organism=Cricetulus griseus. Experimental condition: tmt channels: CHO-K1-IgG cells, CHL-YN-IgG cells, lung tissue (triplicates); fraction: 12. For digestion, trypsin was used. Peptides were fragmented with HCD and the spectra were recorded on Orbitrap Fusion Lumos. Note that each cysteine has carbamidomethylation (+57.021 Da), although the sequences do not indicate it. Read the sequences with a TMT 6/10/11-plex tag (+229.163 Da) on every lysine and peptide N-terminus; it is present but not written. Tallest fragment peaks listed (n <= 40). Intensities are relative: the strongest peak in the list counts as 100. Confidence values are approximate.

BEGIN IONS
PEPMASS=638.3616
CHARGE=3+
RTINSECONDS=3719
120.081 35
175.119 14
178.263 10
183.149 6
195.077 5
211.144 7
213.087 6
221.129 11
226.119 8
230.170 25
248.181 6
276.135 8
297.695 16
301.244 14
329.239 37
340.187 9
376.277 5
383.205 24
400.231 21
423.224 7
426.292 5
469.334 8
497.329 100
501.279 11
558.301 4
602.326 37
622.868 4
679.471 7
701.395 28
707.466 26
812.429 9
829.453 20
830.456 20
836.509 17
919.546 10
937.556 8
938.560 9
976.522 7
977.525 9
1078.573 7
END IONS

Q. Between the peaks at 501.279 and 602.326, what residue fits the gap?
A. The gap equals 101.047 and corresponds to threonine (T), which has a residue mass of 101.048.

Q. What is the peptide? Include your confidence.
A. VPAPLETFQVTTPQR 99%

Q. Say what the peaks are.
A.
497.329 → b3
329.239 → b1
602.326 → y5
120.081 → F immonium
701.395 → y6
707.466 → b5
230.170 → intact tag
383.205 → y3-NH3
400.231 → y3
830.456 → y7 iso1
829.453 → y7
836.509 → b6
175.119 → y1
301.244 → a1
501.279 → y4
919.546 → b7-H2O
938.560 → b7 iso1
340.187 → internal PLE
812.429 → y7-NH3
226.119 → internal PQ
937.556 → b7
469.334 → a3
276.135 → internal FQ
679.471 → a5
211.144 → internal PL
976.522 → y8
183.149 → internal PL-CO
426.292 → b2

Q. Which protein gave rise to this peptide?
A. Delta(14)-sterol reductase LBR (Lbr, G3GRA0), residues 194 to 208.

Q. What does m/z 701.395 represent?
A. m/z 701.395 is y6: the last 6 residues (VTTPQR), charge 1+.

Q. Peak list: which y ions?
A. y1, y3, y4, y5, y6, y7 and y8.